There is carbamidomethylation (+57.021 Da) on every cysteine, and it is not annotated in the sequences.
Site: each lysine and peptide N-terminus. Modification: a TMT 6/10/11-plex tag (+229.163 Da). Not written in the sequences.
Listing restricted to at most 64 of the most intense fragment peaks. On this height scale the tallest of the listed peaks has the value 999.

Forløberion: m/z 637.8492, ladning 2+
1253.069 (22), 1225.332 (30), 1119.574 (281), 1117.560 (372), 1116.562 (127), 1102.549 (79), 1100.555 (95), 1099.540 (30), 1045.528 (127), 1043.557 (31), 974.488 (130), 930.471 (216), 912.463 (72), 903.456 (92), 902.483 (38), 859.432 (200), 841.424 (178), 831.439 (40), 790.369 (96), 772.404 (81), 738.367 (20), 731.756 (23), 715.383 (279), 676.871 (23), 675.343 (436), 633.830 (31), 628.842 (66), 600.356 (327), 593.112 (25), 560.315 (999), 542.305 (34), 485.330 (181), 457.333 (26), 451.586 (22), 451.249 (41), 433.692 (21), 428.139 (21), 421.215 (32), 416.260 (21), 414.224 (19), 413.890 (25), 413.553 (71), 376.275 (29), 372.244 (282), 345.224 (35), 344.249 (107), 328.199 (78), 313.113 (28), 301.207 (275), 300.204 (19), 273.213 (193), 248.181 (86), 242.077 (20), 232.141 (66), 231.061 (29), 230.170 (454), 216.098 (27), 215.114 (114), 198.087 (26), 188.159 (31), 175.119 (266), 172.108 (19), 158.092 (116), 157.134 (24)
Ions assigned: 158.092: y1-NH3; 175.119: y1; 198.087: internal GSA-H2O; 215.114: y2-NH3; 216.098: internal GSA; 230.170: whole tag; 231.061: internal DD; 232.141: y2; 273.213: a1; 301.207: b1; 328.199: y3-NH3; 344.249: a2; 345.224: y3; 372.244: b2; 416.260: y4; 457.333: a3; 485.330: b3; 542.305: y6-H2O; 560.315: y6; 600.356: b4; 628.842: parent-H2O²⁺; 675.343: y7; 715.383: b5; 772.404: b6; 790.369: y8; 831.439: a7; 841.424: b7-H2O; 859.432: b7; 902.483: a8; 903.456: y9; 912.463: b8-H2O; 930.471: b8; 974.488: y10; 1043.557: b9
Putative peptide: AALDDGSALGR (confidence 99%)
PTMs: only the fixed ones
Precursor mass error: +0.7 ppm
Share of listed intensity explained: 76%
Cleavages seen: 10 of 10
Observed mass: 1273.684 Da
Specificity: one end was not made by the enzyme
Residues whose order the peaks leave open: none

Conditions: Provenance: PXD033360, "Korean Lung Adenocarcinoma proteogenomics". Sample origin: Homo sapiens. Conditions of this sample: material: lung tissue; clinical group: never-smoker lung adenocarcinoma without EGFR or ALK alteration; extract: tryptic peptides, high-pH reversed-phase fraction, global proteome; fraction: 1. Peptides were generated by digestion with trypsin. These are HCD spectra acquired on Q Exactive.